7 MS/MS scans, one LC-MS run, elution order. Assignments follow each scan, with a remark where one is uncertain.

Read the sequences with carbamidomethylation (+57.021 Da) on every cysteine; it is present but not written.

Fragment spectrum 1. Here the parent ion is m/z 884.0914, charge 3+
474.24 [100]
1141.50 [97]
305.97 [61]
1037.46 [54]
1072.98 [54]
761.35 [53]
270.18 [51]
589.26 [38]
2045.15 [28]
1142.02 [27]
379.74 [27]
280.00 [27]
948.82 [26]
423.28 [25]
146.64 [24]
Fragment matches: 270.18 -> b3; 474.24 -> y5; 589.26 -> y6; 1037.46 -> y21++; 1072.98 -> y22++; 1141.50 -> y23++
First choice: AVVVHAGEDDLGRGGNQASVEN[Deamidated]GNAGR, probability 0.60 / something else, probability 0.40

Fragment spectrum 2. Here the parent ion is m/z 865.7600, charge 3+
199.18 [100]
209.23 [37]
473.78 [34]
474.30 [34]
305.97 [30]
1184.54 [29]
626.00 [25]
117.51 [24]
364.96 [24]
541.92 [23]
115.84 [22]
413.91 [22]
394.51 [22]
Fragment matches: 199.18 -> a2; 473.78 -> y8++; 474.30 -> y4; 1184.54 -> y21++
First choice: IISNSGHSFNVDFDDTENKSVLR picked at isotope +1, probability 0.60 / something else, probability 0.40

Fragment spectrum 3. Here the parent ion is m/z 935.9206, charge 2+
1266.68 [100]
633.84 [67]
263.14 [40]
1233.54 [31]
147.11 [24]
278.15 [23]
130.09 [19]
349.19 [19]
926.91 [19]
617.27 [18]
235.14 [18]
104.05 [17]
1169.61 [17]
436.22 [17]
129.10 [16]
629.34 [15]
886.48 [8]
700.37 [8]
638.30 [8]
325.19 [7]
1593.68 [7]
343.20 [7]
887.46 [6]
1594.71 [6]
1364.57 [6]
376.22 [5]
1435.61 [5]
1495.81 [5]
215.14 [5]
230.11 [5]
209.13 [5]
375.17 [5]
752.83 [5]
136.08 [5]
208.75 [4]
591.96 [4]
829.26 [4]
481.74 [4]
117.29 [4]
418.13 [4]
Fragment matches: 104.05 -> imm(M); 129.10 -> y1-H2O; 130.09 -> y1-NH3; 136.08 -> imm(Y); 147.11 -> y1; 209.13 -> b2-H2O; 230.11 -> internal ASA; 278.15 -> y2; 349.19 -> y3; 436.22 -> y4; 617.27 -> b10++; 638.30 -> y6; 926.91 -> precursor-H2O++; 1233.54 -> b10; 1364.57 -> b11; 1435.61 -> b12; 1593.68 -> b14
First choice: [Acetyl]-LAEQAERYDDMASAMK, probability 0.30 / something else, probability 0.70

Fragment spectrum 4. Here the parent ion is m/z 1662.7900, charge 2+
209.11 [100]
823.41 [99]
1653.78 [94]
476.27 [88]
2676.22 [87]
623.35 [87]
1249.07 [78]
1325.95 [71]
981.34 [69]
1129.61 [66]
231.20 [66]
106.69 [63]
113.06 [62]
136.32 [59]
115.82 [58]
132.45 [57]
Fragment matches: 476.27 -> y4; 623.35 -> y5; 823.41 -> y7
First choice: YLSEVASGDNKQTTVSNSQQAYQEAFEISK picked at isotope +2, probability 0.35 / YLSEVASGDN[Deamidated]KQTTVSNSQQAYQEAFEISK picked at isotope +1, probability 0.10 / YLSEVASGDNKQTTVSN[Deamidated]SQQAYQEAFEISK picked at isotope +1, probability 0.05 / something else, probability 0.50
The extra dalton could be deamidation or an isotope peak.

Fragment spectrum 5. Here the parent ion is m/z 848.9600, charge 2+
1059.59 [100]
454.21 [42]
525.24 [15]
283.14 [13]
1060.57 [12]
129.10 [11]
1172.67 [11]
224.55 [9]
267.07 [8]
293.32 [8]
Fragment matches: 283.14 -> b3; 454.21 -> b5; 525.24 -> b6; 1059.59 -> y9; 1172.67 -> y10
First choice: [Delta:H(2)C(2)]-AANNGALPPDLSYIVR, probability 0.40 / something else, probability 0.60

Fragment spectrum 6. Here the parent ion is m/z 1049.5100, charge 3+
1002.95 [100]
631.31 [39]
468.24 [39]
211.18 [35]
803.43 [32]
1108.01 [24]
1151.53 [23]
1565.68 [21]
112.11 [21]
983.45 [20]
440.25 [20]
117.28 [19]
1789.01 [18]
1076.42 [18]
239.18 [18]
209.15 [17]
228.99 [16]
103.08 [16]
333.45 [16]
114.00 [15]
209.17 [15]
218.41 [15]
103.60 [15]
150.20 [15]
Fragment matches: 211.18 -> a2; 239.18 -> b2; 468.24 -> b4; 631.31 -> b5; 803.43 -> y7; 1002.95 -> y18++; 1108.01 -> y20++; 1151.53 -> y21++
First choice: [Delta:H(2)C(2)]-VLDNYLTSPLPEEVDETSAEDEGVSQRK, probability 0.40 / something else, probability 0.60

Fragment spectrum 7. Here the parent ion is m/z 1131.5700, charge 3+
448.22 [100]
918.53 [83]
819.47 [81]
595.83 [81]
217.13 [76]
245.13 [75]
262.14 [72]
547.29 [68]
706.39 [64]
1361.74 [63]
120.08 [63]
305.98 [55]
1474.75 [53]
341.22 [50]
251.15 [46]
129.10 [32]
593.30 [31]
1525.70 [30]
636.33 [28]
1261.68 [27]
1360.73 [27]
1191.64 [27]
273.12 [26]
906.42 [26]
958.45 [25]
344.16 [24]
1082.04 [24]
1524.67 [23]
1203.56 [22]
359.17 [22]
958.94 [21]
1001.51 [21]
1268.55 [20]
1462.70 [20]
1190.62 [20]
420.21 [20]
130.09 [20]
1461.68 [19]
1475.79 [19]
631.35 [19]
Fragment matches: 120.08 -> imm(F); 129.10 -> y1-H2O; 130.09 -> y1-NH3; 217.13 -> internal PF-CO; 245.13 -> internal PF; 251.15 -> b2; 262.14 -> y2; 273.12 -> internal SNA; 344.16 -> internal SNAA; 359.17 -> internal NPF; 448.22 -> y3; 547.29 -> y4; 593.30 -> b6; 595.83 -> b12++; 631.35 -> b13++; 706.39 -> b7; 819.47 -> b8; 906.42 -> y7; 918.53 -> b9; 958.45 -> y16++; 1261.68 -> b13; 1360.73 -> b14; 1361.74 -> b14 isotope; 1462.70 -> b28-H2O++; 1524.67 -> y13
First choice: LHGGIDILVSNAAVNPFFGSIM[Oxidation]DVTEEVWDK picked at isotope +3, probability 0.40 / LHGGIDILVSNAAVN[Deamidated]PFFGSLM[Oxidation]DVTEEVWDK picked at isotope +2, probability 0.30 / LHGGIDILVSNAAVNPFFGSLM[Oxidation]DVTEEVWDK picked at isotope +3, probability 0.15 / something else, probability 0.15

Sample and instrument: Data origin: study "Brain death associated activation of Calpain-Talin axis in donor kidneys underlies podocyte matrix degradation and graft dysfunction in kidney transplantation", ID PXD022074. Sampled organism(s): Homo sapiens. Sample details: run type: fraction series; material: kidney cortex biopsy, pooled; fraction: gel slice 18. Digested with trypsin. The spectra were recorded on Q Exactive HF.